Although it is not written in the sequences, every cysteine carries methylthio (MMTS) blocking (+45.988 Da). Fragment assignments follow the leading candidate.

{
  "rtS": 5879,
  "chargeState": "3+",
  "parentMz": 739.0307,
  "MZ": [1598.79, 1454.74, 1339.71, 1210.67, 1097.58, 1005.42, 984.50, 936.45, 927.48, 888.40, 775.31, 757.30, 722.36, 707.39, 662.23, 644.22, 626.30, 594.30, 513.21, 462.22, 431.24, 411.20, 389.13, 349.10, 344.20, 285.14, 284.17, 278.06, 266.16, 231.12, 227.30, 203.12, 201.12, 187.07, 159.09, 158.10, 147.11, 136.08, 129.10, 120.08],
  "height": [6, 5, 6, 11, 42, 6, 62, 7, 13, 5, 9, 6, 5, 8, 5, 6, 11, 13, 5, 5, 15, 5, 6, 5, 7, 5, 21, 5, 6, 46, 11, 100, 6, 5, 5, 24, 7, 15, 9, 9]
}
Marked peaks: 120.08 [immonium F], 129.10 [y1-18], 136.08 [immonium Y], 147.11 [y1], 187.07 [int. GE], 201.12 [int. LS], 203.12 [a2], 231.12 [b2], 266.16 [y2-18], 284.17 [y2], 285.14 [int. FH], 344.20 [b3], 389.13 [int. EGSD], 594.30 [y4], 707.39 [y5], 927.48 [y7], 936.45 [y17(2+)], 984.50 [y8], 1005.42 [b10], 1097.58 [y9], 1210.67 [y10], 1339.71 [y11], 1454.74 [y12], 1598.79 [y14]
Interpretation: MVLSGEGSDEILGGYLYFHK [99%]
PTMs: none
Theoretical neutral mass: 2214.0667 Da
Share of listed intensity explained: 77%
Cleavages seen: 13 of 19
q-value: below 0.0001
Order not fixed by the main ion series: M1-V2, S4-E6, G7-S8, G14-Y15, Y17-F18

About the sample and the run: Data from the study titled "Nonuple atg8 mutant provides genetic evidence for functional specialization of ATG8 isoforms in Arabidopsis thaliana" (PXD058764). Sample organism: Arabidopsis thaliana. Experimental condition: strain: Col-0; material: seedlings, 7-day-old; extract: streptavidin pull-down of biotinylated proteins, on-bead trypsin digest. The protein sample was treated with trypsin for digestion. Spectra were recorded on Orbitrap Exploris 480 using HCD fragmentation.